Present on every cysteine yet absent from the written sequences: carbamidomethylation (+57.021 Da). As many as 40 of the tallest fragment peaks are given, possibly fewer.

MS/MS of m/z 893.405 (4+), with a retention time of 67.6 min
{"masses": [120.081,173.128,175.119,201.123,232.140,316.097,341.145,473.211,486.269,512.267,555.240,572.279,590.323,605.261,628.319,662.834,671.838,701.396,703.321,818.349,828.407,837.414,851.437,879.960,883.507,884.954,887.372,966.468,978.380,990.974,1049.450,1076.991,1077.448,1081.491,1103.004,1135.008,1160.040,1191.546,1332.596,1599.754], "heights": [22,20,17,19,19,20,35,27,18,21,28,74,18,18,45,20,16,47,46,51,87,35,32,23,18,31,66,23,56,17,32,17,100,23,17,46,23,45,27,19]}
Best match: RNSDVMDCVILDDGGFLLM[+15.9949]ANHDDYTNQIGR
Estimated probability: 90%
Mods: oxidation on M19; Monoisotopic mass: 3569.5974 Da; Explained intensity: 46%; Bond coverage: 14 of 30; Protein match: Voltage-dependent calcium channel subunit alpha-2/delta-1 (CACNA2D1, P54289); Residues: 843-873; Species: Homo sapiens; Residues the ladder does not order: R1-D4, I10-D12, D13-G14, G15-A20, N21-H22, Y25-I29
Annotation:
ion	m/z
b9	1077.448
b5	572.279
b8	978.380
b7	818.349
b6	703.321
a9	1049.450
y7	851.437
y11	1332.596
b4	473.211
y9	1081.491
y8	966.468
imm(F)	120.081
y14-CH4SO	1599.754
y2	232.140
y19^2+	1076.991
y1	175.119
y17^2+	990.974

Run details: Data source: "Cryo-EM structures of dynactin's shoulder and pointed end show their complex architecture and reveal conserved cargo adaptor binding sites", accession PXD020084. The biological source of the sample is Homo sapiens. Purified dynactin crosslinked with BS3, acetone precipitated, reduced, alkylated, Lys-C/trypsin digested; crosslinks enriched by SCX or peptide SEC fractionation; nanoLC on 50 cm EASY-Spray column, Orbitrap Fusion Lumos data-dependent acquisition. Digested with trypsin. Instrument = Orbitrap Fusion Lumos.